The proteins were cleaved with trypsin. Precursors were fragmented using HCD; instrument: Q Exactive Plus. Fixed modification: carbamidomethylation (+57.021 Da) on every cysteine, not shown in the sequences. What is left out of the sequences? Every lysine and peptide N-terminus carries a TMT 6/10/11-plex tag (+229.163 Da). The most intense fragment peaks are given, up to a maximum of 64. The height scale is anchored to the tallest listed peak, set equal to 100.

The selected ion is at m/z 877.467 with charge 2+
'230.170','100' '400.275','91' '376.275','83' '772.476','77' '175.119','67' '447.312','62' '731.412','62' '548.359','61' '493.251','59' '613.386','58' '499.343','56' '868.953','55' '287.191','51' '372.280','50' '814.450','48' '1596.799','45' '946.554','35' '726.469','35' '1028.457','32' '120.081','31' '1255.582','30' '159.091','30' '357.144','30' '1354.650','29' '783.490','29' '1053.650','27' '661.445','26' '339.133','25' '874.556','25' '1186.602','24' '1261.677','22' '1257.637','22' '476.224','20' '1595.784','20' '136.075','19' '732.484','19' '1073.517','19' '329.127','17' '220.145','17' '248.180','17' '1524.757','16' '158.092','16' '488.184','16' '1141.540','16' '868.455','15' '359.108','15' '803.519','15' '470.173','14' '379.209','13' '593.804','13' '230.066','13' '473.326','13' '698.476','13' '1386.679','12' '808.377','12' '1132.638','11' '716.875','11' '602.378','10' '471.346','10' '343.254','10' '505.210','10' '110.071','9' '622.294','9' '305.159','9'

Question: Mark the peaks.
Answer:
imm. F: 120.08
imm. Y: 136.08
y1-NH3+: 158.09
imm. W: 159.09
y1+: 175.12
whole tag: 230.17
b1+: 287.19
y2-NH3+: 305.16
a2+: 372.28
y3+: 379.21
b2+: 400.28
a3+: 471.35
y4-NH3+: 476.22
y4+: 493.25
b3+: 499.34
b4+: 613.39
y5+: 622.29
a5+: 698.48
b5+: 726.47
b6+: 783.49
y6+: 808.38
prec-H2O++: 868.46
prec-NH3++: 868.95
b7+: 946.55
y8+: 1028.46
b8+: 1132.64
y9+: 1141.54
y10+: 1255.58
b9+: 1261.68
y11+: 1354.65

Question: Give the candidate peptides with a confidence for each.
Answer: GIVNLGYWENGFR
Probability correct: 99%
Next best: -

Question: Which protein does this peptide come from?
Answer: TRAP transporter substrate-binding protein (E8L03_15755, A0ABX6NI76), residues 137 to 149; the same sequence is also encoded elsewhere (other genes: 1).

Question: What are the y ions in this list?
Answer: y1, y3, y4, y5, y6, y8, y9, y10 and y11.